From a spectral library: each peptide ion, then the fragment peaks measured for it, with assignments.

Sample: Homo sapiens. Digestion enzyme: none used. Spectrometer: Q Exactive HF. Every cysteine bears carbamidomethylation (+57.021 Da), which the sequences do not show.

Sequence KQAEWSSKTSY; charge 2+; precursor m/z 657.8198
    101.108|1 <a1>
    102.055|1 <imm E>
    126.055|1
    129.103|22
    130.717|2
    130.739|7
    130.754|4
    136.076|5 <imm Y>
    138.055|1
    159.092|2 <imm W>
    161.093|1
    171.076|1
    182.082|6 <y1>
    189.088|4
    201.088|2
    205.098|1
    210.674|1
    213.051|1
    213.087|2
    216.135|3
    219.098|2
    222.124|3
    226.119|1
    227.103|13
    230.078|17
    239.150|4 <b2-H2O>
    240.134|5 <b2-NH3>
    257.161|3 <b2>
    269.114|5 <y2>
    297.192|1
    298.139|4
    311.171|1 <b3-NH3>
    312.156|3
    315.167|1
    316.151|100
    325.187|2
    328.198|1 <b3>
    329.145|1 <internal-QAE>
    334.143|3
    343.162|6
    353.183|1
    370.161|2 <y3>
    395.194|1
    397.209|3
    407.166|2
    421.280|1
    422.204|1
    423.187|3
    429.235|7
    440.215|12 <b4-NH3>
    441.200|2
    453.221|2
    457.241|3 <b4>
    473.240|1 <b8^2>
    498.256|3 <y4>
    522.972|2
    525.303|2
    540.753|1
    543.219|1
    549.764|1
    553.297|6
    572.938|1
    584.769|1 <y10-H2O^2>
    585.287|3 <y5>
    623.263|1
    627.150|1
    631.790|1
    640.242|1
    640.807|1
    643.320|5 <b5>
    649.312|2 <parent-NH3^2>
    655.331|1
    655.888|1
    672.322|7 <y6>
    730.351|6 <b6>
    790.374|2
    817.387|6 <b7>
    834.410|2
    858.401|8 <y7>
    877.406|2
    924.948|1
    945.479|12 <b8>
    977.458|1
    984.492|4
    987.441|3 <y8>
    1011.826|1
    1028.518|7 <b9-H2O>
    1040.461|2 <y9-H2O>
    1046.526|7 <b9>
    1054.648|2
    1058.479|14 <y9>
    1115.551|5 <b10-H2O>
    1133.558|8 <b10>
    1151.566|4
    1169.510|4 <y10-NH3>
    1186.536|5 <y10>
    1252.326|2
    1296.613|13
    1314.637|98 <parent>
    1334.761|2
Probability: 0.99

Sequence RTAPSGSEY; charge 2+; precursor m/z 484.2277
    70.066|9 <imm P>
    81.635|3
    83.682|13
    83.687|6
    83.694|22
    83.701|13
    84.045|9 <imm E-H2O>
    84.082|4
    93.169|3
    102.055|22 <imm E>
    108.984|4
    110.208|3
    119.671|3
    123.045|4
    127.032|3
    130.748|8
    130.761|11
    130.774|26
    130.784|14
    130.797|4
    136.076|49 <imm Y>
    139.527|3
    157.109|4
    159.326|5
    165.055|45
    182.082|100 <y1>
    199.072|11 <internal-SE-H2O>
    211.533|10
    213.792|3
    217.082|11 <internal-SE>
    218.501|5
    247.108|10
    276.649|7 <b6-H2O^2>
    290.057|3
    293.113|37 <y2-H2O>
    301.199|9 <a3>
    320.164|5 <b7-H2O^2>
    329.194|23 <b3>
    370.690|5
    384.686|18 <b8-H2O^2>
    402.730|6
    415.263|4
    436.833|4
    475.747|6
    493.208|4
    513.280|15 <b5>
    523.095|10
    570.300|34 <b6>
    629.337|13 <a7>
    639.321|16 <b7-H2O>
    657.332|36 <b7>
    758.381|18 <a8>
    786.377|51 <b8>
    824.112|6
    886.122|6
    967.518|74
Probability: 0.99

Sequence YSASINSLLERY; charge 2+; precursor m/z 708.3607
    107.132|5
    110.072|8
    120.081|33
    129.103|30
    130.066|8
    130.735|11
    130.745|7
    130.758|30
    130.772|16
    132.102|6
    133.086|10
    136.076|83 <imm Y>
    157.134|13
    159.077|5
    159.092|8
    171.114|5
    173.129|12
    182.082|12 <y1>
    183.150|6
    184.074|7
    185.129|12
    187.144|4
    188.071|11
    197.128|6
    199.181|5
    201.124|13
    205.098|12
    212.097|4
    213.160|6
    215.139|10
    219.151|6
    223.108|21 <a2>
    227.175|5
    229.119|6
    233.093|27 <b2-H2O>
    233.151|4
    237.124|4
    240.135|4
    243.135|9
    245.132|5
    245.186|5
    251.103|18 <b2>
    261.161|7
    263.140|21
    284.198|14
    297.155|5
    302.135|12
    304.130|23 <b3-H2O>
    316.170|7
    338.183|10 <y2>
    341.182|7
    346.176|6
    373.769|4
    391.163|11 <b4-H2O>
    405.757|5
    413.241|6
    426.203|9
    429.257|7
    447.225|10
    451.267|21
    467.226|7 <y3>
    484.258|5
    523.028|8
    528.271|6
    530.399|4
    546.291|10
    580.311|27 <y4>
    626.859|6
    629.384|7
    664.378|6
    691.343|10
    693.394|11 <y5>
    699.853|6 <parent-NH3^2>
    705.039|8
    730.092|5
    740.960|6
    761.014|10
    780.426|31 <y6>
    784.185|8
    794.953|6
    813.792|6
    829.177|6
    829.482|9
    853.455|7
    870.688|9
    877.453|8 <y7-NH3>
    894.468|46 <y7>
    895.472|100
    906.975|8
    909.517|6
    997.434|8
    1007.548|12 <y8>
    1008.556|34
    1073.512|8
    1094.584|13 <y9>
    1095.589|52
    1165.627|14 <y10>
    1166.626|58
    1253.658|40
    1335.728|9
Probability: 0.99